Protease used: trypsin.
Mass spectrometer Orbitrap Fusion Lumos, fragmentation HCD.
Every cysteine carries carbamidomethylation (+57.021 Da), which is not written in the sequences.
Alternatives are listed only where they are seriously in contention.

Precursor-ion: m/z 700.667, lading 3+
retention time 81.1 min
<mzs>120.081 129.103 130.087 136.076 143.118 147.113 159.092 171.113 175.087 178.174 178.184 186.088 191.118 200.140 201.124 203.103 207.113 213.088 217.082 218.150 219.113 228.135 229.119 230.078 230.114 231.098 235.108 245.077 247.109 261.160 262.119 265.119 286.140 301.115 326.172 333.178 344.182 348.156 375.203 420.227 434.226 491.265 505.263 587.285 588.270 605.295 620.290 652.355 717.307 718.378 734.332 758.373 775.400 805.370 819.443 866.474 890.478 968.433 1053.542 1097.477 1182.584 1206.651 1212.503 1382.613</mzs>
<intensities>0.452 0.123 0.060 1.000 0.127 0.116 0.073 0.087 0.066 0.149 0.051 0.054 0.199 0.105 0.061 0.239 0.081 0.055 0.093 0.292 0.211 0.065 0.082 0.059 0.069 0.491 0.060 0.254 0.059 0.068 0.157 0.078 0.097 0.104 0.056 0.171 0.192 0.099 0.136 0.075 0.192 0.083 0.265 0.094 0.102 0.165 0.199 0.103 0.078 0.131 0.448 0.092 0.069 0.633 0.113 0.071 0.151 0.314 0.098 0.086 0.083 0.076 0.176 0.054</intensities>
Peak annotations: 147.113: y1; 218.150: y2; 333.178: y3; 434.226: y4; 505.263: y5; 620.290: y6; 734.332: y7; 805.370: y8; 968.433: y9; 1097.477: y10; 1212.503: y11; 1382.613: y13; 231.098: b2; 344.182: b3; 605.295: b5; 718.378: b6; 775.400: b7; 129.103: y1-18; 130.087: y1-17; 200.140: y2-18; 201.124: y2-17; 717.307: y7-17; 213.088: b2-18; 326.172: b3-18; 587.285: b5-18; 588.270: b5-17; 758.373: b7-17; 203.103: a2; 143.118: int(IG-28); 171.113: int(IG); 186.088: int(AN); 207.113: int(YA-28); 217.082: int(TD); 228.135: int(NI); 229.119: int(LD); 230.078: int(ND); 235.108: int(YA); 245.077: int(DE); 261.160: int(IF); 262.119: int(FN); 286.140: int(GLD); 301.115: int(AND); 375.203: int(IFN); 120.081: Imm-F; 136.076: Imm-Y
Proposed sequence: TEIFNIGLDEYANDATDAK (firm, 99%)
Formula: C91H138N22O35; Calculated monoisotopic mass: 2098.9695 Da; Bond coverage: 16 of 18; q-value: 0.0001; Measured neutral mass: 2098.979 Da